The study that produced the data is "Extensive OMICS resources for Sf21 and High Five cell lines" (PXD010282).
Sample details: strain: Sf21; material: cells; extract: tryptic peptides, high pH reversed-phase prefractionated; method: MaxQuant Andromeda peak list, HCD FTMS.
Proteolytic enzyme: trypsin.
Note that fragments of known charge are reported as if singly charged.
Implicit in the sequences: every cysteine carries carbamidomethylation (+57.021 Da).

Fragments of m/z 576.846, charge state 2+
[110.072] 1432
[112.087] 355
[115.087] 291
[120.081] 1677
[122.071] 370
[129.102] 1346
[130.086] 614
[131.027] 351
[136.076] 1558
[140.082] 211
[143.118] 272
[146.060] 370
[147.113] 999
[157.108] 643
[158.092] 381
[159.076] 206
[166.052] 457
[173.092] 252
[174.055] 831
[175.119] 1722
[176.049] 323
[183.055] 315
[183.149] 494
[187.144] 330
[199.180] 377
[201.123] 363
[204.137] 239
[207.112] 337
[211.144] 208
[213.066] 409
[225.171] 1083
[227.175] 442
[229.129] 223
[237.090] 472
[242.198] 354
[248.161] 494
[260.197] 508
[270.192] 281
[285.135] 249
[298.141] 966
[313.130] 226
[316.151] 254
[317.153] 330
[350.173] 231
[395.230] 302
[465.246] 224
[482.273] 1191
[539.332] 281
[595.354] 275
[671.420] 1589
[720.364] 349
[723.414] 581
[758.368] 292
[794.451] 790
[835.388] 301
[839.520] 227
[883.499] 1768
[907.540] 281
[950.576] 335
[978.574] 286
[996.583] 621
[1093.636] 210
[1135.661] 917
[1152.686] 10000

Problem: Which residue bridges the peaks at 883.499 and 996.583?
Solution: Difference 113.084, in line with leucine or isoleucine (L/I) (residue mass 113.084).

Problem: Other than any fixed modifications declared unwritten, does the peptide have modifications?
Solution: No modification to report.

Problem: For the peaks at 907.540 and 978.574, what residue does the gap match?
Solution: Subtraction gives 71.034, which matches the residue mass of alanine (A) (71.037).

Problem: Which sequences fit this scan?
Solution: RIPDLQALAR (0.99)

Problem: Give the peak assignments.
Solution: y1 (175.119), y6 (671.420), y8 (883.499), y9 (996.583), b2 (270.192), b4 (482.273), b5 (595.354), b6 (723.414), b7 (794.451), b8 (907.540), b9 (978.574), y1-H2O (157.108), y1-NH3 (158.092), y2-NH3 (229.129), b4-NH3 (465.246), a2 (242.198), a9 (950.576), precursor (1152.686), R-NH3 immonium (112.087)

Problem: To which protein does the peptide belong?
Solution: DNA mismatch repair protein Msh2 (LOC118281754, A0A9R0DK74, Spodoptera frugiperda), residues 384 to 393 (not unique: other genes encoding it, 3).

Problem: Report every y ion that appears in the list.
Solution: y1, y6, y8 and y9.